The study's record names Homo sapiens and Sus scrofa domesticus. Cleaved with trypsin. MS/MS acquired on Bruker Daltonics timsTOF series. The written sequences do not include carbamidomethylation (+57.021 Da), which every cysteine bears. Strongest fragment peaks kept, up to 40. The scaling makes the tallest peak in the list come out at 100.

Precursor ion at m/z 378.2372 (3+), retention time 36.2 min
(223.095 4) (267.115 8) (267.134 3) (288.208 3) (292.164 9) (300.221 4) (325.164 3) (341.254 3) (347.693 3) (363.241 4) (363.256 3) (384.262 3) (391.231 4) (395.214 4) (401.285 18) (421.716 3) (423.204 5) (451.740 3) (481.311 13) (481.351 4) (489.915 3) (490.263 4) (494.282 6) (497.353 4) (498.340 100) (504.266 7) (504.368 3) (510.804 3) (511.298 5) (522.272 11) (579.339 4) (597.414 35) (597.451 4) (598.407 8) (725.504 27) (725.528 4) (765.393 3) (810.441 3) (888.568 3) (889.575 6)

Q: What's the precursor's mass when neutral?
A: (m/z − 1.00728) × 3 = 1131.690 Da.

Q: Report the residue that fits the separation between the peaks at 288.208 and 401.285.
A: Gap 113.077: leucine or isoleucine (L/I), residue mass 113.084.

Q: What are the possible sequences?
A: FFQLVPLLR
Match confidence: near certain, 99%

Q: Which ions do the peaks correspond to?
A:
498.340	y4
597.414	y5
401.285	y3
481.311	y4-NH3
423.204	b3
395.214	a3
288.208	y2
384.262	y3-NH3

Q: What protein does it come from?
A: Uncharacterized protein (A0A480HH38, Sus scrofa), residues 20 to 28.

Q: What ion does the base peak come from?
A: That peak, m/z 498.340, is y4: the last 4 residues (PLLR), charge 1+.

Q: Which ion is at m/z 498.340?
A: The peak at m/z 498.340 is the ion y4, which here means the last 4 residues (PLLR), charge 1+.